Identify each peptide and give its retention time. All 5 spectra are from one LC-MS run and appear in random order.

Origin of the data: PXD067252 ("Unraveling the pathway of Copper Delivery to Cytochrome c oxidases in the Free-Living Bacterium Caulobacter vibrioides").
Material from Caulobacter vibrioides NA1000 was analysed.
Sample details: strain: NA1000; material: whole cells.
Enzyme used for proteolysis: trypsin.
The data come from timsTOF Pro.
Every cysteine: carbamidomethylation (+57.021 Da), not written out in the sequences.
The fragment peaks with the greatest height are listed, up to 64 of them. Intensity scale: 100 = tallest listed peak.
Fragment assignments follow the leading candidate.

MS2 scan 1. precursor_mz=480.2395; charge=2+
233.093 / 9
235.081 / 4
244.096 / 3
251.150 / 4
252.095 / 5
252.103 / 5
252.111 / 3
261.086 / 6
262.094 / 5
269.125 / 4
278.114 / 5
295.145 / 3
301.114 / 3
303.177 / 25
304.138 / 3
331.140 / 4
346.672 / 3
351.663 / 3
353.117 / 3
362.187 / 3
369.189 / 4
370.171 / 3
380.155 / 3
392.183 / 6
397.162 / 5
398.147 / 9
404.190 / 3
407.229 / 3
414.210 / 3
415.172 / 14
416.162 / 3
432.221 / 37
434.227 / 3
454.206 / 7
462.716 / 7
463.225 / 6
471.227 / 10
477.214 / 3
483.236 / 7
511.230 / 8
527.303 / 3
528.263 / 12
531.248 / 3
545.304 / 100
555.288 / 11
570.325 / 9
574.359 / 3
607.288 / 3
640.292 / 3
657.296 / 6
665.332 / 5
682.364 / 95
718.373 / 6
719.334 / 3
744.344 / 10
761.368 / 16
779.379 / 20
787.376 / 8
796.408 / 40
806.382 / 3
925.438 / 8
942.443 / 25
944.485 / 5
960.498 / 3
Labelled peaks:
- 303.177: y2
- 432.221: y3
- 545.304: y4
- 682.364: y5
- 796.408: y6
- 278.114: b2
- 415.172: b3
- 657.296: b5
- 414.210: y3-18
- 665.332: y5-17
- 779.379: y6-17
- 261.086: b2-17
- 397.162: b3-18
- 398.147: b3-17
- 511.230: b4-17
- 251.150: HL internal
- 252.111: NH internal
Matches:
#1 YNHLEQR - firm, 99%
tR = 11.7 min

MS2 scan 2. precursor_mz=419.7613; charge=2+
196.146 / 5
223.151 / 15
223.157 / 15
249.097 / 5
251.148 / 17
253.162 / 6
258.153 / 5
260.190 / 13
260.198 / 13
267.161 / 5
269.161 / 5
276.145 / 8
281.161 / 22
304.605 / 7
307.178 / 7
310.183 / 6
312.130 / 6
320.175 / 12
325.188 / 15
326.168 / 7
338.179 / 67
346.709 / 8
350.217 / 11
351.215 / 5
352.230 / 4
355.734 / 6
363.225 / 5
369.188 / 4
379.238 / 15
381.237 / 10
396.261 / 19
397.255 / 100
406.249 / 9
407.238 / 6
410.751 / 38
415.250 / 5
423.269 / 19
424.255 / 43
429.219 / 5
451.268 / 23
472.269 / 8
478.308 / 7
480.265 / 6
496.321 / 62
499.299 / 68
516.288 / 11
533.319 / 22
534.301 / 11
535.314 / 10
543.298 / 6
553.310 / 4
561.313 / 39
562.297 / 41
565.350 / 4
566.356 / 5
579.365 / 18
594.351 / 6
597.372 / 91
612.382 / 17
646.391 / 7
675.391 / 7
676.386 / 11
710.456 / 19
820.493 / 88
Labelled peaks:
- 260.198: y2
- 397.255: y3
- 496.321: y4
- 597.372: y5
- 710.456: y6
- 355.734: y6^2+
- 346.709: b6^2+
- 579.365: y5-18
- 325.188: b3-18
- 326.168: b3-17
- 424.255: b4-18
- 561.313: b5-18
- 562.297: b5-17
- 281.161: b5-18^2+
- 675.391: b6-17
- 410.751: precursor-18^2+
- 223.157: HL-28 internal
- 251.148: HL internal
- 338.179: TVH internal
- 350.217: VHL internal
- 451.268: LTVH internal
Matches:
#1 QLTVHLK - firm, 99%
tR = 22.5 min

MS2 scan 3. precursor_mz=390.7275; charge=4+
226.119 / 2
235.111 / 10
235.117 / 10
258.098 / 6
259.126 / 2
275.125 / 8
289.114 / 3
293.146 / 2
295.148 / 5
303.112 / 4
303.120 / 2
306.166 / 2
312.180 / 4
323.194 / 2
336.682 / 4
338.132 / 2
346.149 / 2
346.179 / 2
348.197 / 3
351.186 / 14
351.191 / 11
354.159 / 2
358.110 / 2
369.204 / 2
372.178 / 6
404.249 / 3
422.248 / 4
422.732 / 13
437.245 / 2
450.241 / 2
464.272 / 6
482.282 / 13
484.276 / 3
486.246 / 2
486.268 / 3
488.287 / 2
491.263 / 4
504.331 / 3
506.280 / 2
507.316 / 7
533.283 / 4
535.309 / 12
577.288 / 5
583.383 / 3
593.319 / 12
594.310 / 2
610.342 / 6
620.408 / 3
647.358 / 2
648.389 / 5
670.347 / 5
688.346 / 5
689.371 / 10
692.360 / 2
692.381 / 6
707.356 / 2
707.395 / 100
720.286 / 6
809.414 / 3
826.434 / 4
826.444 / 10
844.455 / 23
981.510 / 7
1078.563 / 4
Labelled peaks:
- 312.180: y2
- 369.204: y3
- 482.282: y4
- 610.342: y5
- 707.395: y6
- 844.455: y7
- 422.732: y7^2+
- 981.510: y8
- 491.263: y8^2+
- 1078.563: y9
- 295.148: y2-17
- 351.191: y3-18
- 464.272: y4-18
- 593.319: y5-17
- 226.119: PQ internal
- 235.117: PH internal
- 275.125: HH internal
- 372.178: PHH internal
- 533.283: PQIGH internal
Matches:
#1 IAALLPHHPQIGHR - firm, 99%
tR = 26.1 min

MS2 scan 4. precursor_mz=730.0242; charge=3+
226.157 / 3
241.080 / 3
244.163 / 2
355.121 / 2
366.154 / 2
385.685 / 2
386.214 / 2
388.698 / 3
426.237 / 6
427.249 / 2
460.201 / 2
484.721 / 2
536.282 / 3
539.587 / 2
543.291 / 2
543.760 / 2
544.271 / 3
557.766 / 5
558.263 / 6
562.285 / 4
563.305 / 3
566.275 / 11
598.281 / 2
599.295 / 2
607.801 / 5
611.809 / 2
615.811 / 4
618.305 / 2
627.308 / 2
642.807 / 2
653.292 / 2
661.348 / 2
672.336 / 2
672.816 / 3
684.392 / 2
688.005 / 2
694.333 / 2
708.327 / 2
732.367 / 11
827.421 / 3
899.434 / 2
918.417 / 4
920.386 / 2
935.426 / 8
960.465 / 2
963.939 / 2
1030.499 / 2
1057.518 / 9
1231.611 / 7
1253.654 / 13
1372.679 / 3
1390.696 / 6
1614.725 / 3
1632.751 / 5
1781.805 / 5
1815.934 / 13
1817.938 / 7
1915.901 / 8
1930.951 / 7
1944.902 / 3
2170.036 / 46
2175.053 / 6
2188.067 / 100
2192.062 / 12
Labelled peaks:
- 244.163: y2
- 827.421: y7
- 1057.518: y9
- 1253.654: y11
- 1390.696: y12
- 1815.934: y16
- 1930.951: y17
- 1030.499: y18^2+
- 598.281: b5
- 935.426: b8
- 566.275: b10^2+
- 615.811: b11^2+
- 899.434: b16^2+
- 1944.902: b17
- 226.157: y2-18
- 1372.679: y12-18
- 241.080: b2-17
- 355.121: b3-18
- 557.766: b10-17^2+
- 672.336: b12-18^2+
- 672.816: b12-17^2+
- 708.327: b13-17^2+
- 1632.751: b15-18
- 963.939: b17-18^2+
- 2188.067: precursor
- 426.237: PKAE internal
- 558.263: b10-17^2+ 13C
Matches:
#1 QEDPKAEHPVVMAMSFFPK - firm, 99%
tR = 39.7 min

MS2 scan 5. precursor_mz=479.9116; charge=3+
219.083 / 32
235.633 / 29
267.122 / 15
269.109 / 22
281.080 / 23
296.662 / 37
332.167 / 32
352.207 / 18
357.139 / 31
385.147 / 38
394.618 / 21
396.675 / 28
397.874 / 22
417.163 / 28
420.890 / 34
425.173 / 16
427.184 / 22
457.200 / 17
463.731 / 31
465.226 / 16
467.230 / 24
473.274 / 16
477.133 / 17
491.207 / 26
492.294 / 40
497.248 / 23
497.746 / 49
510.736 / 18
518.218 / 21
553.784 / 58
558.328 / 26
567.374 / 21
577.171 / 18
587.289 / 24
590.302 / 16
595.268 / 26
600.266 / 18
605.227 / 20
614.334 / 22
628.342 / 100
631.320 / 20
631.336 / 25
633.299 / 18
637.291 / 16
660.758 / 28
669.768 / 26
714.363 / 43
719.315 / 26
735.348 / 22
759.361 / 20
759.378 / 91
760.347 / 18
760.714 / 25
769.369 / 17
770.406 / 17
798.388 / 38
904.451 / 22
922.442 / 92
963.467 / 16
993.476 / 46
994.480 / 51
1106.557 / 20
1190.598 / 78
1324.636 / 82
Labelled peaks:
- 628.342: y6
- 759.378: y7
- 922.442: y8
- 993.476: y9
- 497.248: y9^2+
- 1106.557: y10
- 553.784: y10^2+
- 1324.636: y12
- 332.167: b3
- 473.274: y5-18
- 465.226: b8-18^2+
- 994.480: y9 13C
Matches:
#1 IAM[+15.9949]IAYMHSLGSK - firm, 99%
tR = 30.7 min